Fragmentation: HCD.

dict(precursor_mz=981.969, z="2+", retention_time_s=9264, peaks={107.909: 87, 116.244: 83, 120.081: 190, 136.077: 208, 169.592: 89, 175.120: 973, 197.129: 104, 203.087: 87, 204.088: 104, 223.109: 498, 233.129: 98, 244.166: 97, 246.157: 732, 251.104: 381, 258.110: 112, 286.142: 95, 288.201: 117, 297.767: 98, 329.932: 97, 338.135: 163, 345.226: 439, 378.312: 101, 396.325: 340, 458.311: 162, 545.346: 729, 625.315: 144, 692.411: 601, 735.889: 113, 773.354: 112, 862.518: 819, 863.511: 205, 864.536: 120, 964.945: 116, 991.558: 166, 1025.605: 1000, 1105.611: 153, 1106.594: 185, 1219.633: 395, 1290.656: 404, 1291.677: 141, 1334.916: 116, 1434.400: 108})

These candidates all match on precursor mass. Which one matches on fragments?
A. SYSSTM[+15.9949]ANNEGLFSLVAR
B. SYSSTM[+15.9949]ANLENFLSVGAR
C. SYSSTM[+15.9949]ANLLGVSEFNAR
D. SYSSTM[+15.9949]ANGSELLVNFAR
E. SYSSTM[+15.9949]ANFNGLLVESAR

Candidate A: SYSSTM[+15.9949]ANNEGLFSLVAR.

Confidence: 99%
Fragment assignments: 175.120 (y1) | 246.157 (y2) | 345.226 (y3) | 458.311 (y4) | 545.346 (y5) | 692.411 (y6) | 862.518 (y8) | 991.558 (y9) | 1105.611 (y10) | 1219.633 (y11) | 251.104 (b2) | 338.135 (b3) | 223.109 (a2) | 120.081 (immonium F) | 136.077 (immonium Y)